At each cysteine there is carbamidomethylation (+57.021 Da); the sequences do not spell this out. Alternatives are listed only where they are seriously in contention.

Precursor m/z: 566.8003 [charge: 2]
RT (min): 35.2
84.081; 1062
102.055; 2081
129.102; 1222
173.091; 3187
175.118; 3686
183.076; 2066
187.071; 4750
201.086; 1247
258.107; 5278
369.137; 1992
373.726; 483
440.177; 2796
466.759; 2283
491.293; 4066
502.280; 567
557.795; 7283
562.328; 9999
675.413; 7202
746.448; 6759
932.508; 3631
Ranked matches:
* EAGEALATSKR - 99%
Calculated monoisotopic mass: 1131.5884 Da
Mass error: -2.1 ppm
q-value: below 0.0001
Marked peaks: y_1 at 175.118 | y_4 at 491.293 | y_5 at 562.328 | y_6 at 675.413 | y_7 at 746.448 | y_7(2+) at 373.726 | y_9 at 932.508 | y_9(2+) at 466.759 | y_10(2+) at 502.280 | b_2 at 201.086 | b_3 at 258.107 | b_2-18 at 183.076 | b_4-18 at 369.137 | b_5-18 at 440.177 | a_1 at 102.055 | a_2 at 173.091 | p-18(2+) at 557.795 | int. GE at 187.071 | imm K-17 at 84.081

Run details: Derived from Pseudomonas putida KT2440. Recorded for this sample: strain: PaW85 (KT2440 isogenic); material: whole cells; genotype: rluA deletion; medium: M9 glucose + casamino acids; time: mid-log phase. The proteins had been digested by trypsin. Spectrometer: LTQ Orbitrap XL.